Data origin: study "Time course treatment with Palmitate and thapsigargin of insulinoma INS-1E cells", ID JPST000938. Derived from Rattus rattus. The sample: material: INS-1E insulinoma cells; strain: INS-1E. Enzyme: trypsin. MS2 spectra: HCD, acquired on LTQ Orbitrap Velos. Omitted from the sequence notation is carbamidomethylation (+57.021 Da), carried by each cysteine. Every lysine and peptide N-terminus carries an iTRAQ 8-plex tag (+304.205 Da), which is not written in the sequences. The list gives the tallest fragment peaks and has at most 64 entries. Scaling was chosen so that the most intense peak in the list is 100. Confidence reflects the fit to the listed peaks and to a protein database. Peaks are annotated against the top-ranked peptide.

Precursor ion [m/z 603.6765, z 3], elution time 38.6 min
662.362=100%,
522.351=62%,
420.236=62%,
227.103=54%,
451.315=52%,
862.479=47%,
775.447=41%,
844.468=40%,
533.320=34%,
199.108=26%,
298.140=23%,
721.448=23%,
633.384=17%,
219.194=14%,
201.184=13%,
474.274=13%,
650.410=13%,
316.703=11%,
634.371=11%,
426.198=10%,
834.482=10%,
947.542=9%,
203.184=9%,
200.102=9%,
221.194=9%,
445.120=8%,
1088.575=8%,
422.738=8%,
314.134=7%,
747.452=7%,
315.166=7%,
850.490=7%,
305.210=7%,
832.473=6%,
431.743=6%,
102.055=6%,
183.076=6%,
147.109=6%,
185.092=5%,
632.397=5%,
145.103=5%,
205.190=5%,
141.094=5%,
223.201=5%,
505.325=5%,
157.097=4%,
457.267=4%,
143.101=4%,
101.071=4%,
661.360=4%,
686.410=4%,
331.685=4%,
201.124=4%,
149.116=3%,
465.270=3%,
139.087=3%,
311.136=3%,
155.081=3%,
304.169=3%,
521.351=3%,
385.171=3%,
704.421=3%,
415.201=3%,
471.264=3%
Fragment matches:
mz,ion
451.315,y1
522.351,y2
650.410,y3
721.448,y4
850.490,y5
947.542,y6
474.274,y6²⁺
420.236,b1
533.320,b2
662.362,b3
775.447,b4
862.479,b5
1088.575,b7
632.397,y3-H2O
633.384,y3-NH3
704.421,y4-NH3
832.473,y5-H2O
465.270,y6-H2O²⁺
844.468,b5-H2O
505.325,a2
634.371,a3
747.452,a4
834.482,a5
157.097,int. SP-CO
185.092,int. SP
199.108,int. PE-CO
200.102,int. AQ
201.124,int. LS
227.103,int. PE
298.140,int. PEA
314.134,int. SPE
385.171,int. SPEA
426.198,int. PEAQ
101.071,Imm-Q
102.055,Imm-E
305.210,cleaved tag
Possible peptides:
  DIELSPEAQAK, probability 99%
Monoisotopic mass: 1808.0141 Da; Precursor error: -3.6 ppm; Matched intensity: 82%; Protein: Monofunctional C1-tetrahydrofolate synthase, mitochondrial (Mthfd1l, B2GUZ3); Residues: 880-890; Neutral mass: 1808.008 Da; Order taken from the database: none